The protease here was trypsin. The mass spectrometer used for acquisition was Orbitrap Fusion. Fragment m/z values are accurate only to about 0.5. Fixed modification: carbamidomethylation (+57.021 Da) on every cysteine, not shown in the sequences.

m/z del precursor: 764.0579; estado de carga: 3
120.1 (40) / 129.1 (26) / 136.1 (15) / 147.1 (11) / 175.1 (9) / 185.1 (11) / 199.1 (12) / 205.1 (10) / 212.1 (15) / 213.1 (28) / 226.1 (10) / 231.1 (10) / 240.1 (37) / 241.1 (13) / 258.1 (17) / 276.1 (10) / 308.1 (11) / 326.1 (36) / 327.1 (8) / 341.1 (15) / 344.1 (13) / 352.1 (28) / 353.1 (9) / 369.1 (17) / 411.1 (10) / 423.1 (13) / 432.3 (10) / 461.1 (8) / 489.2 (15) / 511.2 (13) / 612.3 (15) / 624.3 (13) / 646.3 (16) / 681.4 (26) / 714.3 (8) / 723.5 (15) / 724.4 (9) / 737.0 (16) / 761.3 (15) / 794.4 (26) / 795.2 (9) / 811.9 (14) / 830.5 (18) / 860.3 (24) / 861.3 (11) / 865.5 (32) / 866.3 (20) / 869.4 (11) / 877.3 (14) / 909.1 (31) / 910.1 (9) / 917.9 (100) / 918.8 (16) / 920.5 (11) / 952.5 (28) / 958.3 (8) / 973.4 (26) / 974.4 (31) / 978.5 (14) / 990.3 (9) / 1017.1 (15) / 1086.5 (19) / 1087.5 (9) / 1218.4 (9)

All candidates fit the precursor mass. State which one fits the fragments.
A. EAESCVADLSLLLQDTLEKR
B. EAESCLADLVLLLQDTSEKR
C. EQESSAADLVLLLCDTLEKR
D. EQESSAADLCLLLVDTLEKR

D. b and y ions that find a matching peak: 4 for A, 4 for B, 12 for C and 14 for D.

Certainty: high, 99%
Annotated peaks: 240.1 b2-H2O, 865.5 y15++, 909.1 y16++, 952.5 y17++, 973.4 y8, 794.4 y13++, 860.3 y7, 1086.5 y9, 369.1 b3-H2O, 258.1 b2, 646.3 y5, 737.0 y12++, 1017.1 y18++, 761.3 y6, 861.3 y7 isotope, 432.3 y3, 1087.5 y9 isotope, 175.1 y1